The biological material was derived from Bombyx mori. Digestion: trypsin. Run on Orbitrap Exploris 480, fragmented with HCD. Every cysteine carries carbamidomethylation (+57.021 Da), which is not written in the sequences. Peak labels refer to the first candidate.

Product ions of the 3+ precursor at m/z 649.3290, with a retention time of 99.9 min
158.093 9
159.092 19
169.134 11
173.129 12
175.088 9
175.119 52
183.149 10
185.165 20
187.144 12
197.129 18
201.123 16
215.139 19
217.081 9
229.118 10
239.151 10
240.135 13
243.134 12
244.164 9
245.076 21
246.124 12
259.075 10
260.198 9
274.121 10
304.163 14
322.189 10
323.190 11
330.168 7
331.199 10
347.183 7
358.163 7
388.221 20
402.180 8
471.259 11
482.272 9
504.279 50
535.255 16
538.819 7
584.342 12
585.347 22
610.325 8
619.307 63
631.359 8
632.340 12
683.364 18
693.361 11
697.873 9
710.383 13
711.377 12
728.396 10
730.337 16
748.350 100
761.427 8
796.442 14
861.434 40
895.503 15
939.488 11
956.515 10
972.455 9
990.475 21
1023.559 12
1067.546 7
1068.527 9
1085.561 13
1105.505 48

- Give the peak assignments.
  175.12: y1 +R, 304.16: y2 +E, 504.28: y4 +SL, 619.31: y5 +D, 748.35: y6 +E, 861.43: y7 +L, 990.48: y8 +E, 1105.51: y9 +D, 728.40: b6, 956.52: b8 +LD, 1085.56: b9 +E, 158.09: y1-NH3, 730.34: y6-H2O, 239.15: b2-H2O, 240.14: b2-NH3, 610.33: b5-NH3, 710.38: b6-H2O, 939.49: b8-NH3, 1067.55: b9-H2O, 1068.53: b9-NH3, 173.13: SL-CO internal, 187.14: TL-CO internal, 197.13: TL-H2O internal, 201.12: SL internal, 215.14: TL internal, 217.08: DE-CO internal, 229.12: LD internal, 243.13: LE internal, 245.08: DE internal, 330.17: TLD internal, 358.16: LDE internal

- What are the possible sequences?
  1. QKLEQTLDELEDSLER (99%)

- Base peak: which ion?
  m/z: 748.350 | Ion: y6 | Description: the last 6 residues (EDSLER), charge 1+